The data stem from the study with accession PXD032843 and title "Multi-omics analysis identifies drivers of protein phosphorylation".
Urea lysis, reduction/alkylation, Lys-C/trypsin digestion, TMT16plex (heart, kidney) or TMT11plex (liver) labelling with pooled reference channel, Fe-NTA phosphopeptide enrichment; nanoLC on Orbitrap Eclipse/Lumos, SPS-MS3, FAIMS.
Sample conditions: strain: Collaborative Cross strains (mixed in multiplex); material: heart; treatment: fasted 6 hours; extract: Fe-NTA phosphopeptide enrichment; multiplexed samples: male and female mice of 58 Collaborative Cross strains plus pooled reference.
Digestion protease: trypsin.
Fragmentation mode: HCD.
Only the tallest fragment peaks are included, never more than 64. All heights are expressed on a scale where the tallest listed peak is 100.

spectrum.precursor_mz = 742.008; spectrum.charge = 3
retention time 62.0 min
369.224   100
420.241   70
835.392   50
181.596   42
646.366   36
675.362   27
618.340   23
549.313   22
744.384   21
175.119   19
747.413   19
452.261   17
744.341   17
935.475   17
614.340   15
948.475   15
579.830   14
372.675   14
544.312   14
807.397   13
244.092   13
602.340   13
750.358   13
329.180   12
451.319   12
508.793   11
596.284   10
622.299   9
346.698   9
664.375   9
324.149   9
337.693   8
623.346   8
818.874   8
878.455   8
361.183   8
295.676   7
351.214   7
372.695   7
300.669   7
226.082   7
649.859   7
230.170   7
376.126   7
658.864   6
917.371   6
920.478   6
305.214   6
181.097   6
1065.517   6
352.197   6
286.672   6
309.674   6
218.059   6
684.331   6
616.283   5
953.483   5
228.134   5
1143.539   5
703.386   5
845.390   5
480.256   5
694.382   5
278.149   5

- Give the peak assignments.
  y1 +R	175.119
y3 +PP	369.224
y5++ +PT(+79.97)	324.149
y6 +P	744.341
y6++	372.675
y7 +T	845.390
b1 +(+304.21)-D	420.241
b3 +PT	618.340
b4 +G	675.362
b5 +C(+57.02)	835.392
b6 +L	948.475
y3-H2O	351.214
y3-NH3	352.197
y4-H3PO4	452.261
y5-H3PO4	549.313
y6-H3PO4	646.366
y7-H3PO4	747.413
y8-H3PO4	878.455
y9-H3PO4	935.475
a5	807.397
a6	920.478
GC(+57.02) internal	218.059
NE-H2O internal	226.082
LN internal	228.134
NE internal	244.092
PPT(+79.97) internal	376.126
intact tag	305.214

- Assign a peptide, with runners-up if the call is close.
  (+304.21)-DPTGC(+57.02)LNEGMTPPT(+79.97)PPR
Chance of being right: 0.99